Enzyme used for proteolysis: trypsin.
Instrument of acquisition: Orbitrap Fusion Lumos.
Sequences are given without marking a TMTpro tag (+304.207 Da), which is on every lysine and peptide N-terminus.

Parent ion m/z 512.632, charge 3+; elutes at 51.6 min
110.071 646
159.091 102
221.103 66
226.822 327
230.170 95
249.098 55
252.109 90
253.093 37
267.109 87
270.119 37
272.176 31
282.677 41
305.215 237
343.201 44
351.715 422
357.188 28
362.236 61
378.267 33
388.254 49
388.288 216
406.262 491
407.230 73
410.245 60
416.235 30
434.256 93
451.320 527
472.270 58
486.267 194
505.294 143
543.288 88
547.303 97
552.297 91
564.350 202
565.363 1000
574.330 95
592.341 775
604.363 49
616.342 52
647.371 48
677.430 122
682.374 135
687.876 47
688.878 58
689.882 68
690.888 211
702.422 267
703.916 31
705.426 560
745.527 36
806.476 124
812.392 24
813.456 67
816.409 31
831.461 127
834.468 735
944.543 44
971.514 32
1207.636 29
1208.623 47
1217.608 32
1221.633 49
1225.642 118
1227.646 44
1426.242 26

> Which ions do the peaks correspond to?
110.071 -> immonium H, 159.091 -> immonium W, 249.098 -> internal EH-H2O, 252.109 -> internal HN, 267.109 -> internal EH, 305.215 -> cleaved tag, 343.201 -> y3-NH3²⁺, 351.715 -> y3²⁺, 378.267 -> a1, 406.262 -> b1, 407.230 -> y4-H2O²⁺, 416.235 -> y4²⁺, 451.320 -> y1, 486.267 -> b5²⁺, 543.288 -> b6²⁺, 564.350 -> a2, 565.363 -> y2, 574.330 -> b2-H2O, 592.341 -> b2, 677.430 -> a3, 702.422 -> y3, 705.426 -> b3, 806.476 -> a4, 813.456 -> y4-H2O, 831.461 -> y4, 834.468 -> b4, 944.543 -> y5

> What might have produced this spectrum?
TWLEHNK
ID confidence: 99%
Could also be: none

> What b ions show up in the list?
b1, b2, b3, b4, b5 and b6.

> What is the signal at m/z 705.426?
m/z 705.426 is assigned as b3, that is, the first 3 residues (TWL), charge 1+.

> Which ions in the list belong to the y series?
y1, y2, y3, y4 and y5.